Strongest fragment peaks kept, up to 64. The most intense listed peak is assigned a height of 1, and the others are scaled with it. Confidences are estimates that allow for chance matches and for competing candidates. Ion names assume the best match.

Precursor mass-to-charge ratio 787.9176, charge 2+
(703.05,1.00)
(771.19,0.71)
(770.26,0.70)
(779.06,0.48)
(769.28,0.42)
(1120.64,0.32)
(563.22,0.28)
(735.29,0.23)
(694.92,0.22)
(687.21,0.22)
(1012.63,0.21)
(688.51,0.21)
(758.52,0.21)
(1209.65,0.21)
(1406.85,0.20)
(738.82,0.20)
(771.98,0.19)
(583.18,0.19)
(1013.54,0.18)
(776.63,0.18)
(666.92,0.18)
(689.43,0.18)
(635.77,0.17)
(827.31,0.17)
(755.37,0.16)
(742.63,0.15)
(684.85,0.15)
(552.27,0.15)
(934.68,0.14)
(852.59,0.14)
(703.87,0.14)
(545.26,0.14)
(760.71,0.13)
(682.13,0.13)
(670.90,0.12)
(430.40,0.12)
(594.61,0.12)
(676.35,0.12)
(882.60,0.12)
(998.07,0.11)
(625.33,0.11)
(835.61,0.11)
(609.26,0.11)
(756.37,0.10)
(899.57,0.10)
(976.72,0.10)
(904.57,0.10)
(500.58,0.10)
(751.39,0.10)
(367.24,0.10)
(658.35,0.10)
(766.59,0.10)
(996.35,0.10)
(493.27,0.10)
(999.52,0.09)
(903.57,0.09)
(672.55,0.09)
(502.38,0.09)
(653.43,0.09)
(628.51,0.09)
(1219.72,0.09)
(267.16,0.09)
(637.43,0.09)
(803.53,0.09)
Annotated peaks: y5 (563.22) | y6 (676.35) | y8 (903.57) | y13^2 (703.05) | b4 (367.24) | b9 (899.57) | b10 (1012.63) | y5-H2O (545.26) | y6-H2O (658.35) | b6-H2O (583.18) | parent-H2O^2 (779.06)
What it could be:
* GLPVM(+15.99)SAINLPAM(+15.99)TK (0.90)
Mods: oxidation on M5 and oxidation on M13; Formula: C68H119N17O21S2; Mass error: -0.1 ppm; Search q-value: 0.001; Organism: Bacillus subtilis

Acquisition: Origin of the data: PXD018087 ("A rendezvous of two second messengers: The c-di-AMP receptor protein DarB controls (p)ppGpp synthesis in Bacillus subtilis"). The sample is from Bacillus subtilis subsp. subtilis str. 168. The sample: strain: 168; material: affinity pull-down eluate; extract: SDS-PAGE gel band, in-gel trypsin digest. The proteins had been digested by trypsin. Acquired with CID fragmentation. Fragment masses are of low resolution, good to about 0.5 m/z.